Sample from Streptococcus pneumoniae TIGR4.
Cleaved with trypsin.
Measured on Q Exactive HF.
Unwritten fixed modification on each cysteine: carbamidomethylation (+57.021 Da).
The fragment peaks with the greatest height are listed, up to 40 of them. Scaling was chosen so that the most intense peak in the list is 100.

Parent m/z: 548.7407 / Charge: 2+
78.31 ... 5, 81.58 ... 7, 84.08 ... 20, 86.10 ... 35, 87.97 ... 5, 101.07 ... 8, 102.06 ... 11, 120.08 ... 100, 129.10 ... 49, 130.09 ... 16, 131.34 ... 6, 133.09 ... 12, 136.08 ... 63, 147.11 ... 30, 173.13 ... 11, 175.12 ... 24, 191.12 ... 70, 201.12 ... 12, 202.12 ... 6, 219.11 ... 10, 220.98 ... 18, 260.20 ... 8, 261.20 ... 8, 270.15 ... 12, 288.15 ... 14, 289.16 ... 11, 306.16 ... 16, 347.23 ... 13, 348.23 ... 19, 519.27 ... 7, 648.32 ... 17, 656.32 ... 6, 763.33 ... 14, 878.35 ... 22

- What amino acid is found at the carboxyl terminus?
  R = arginine.

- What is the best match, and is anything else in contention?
  AFDDENVMR - confident

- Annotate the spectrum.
  F immonium 120.08, y1 175.12, a2 191.12, b2 219.11, y2-H2O 288.15, y2 306.16, y4 519.27, y5 648.32, y6 763.33, y7 878.35

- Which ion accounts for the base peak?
  Peak at m/z 120.08, assigned F immonium: the immonium ion of phenylalanine.

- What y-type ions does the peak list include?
  y1, y2, y4, y5, y6 and y7.

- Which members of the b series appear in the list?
  b2.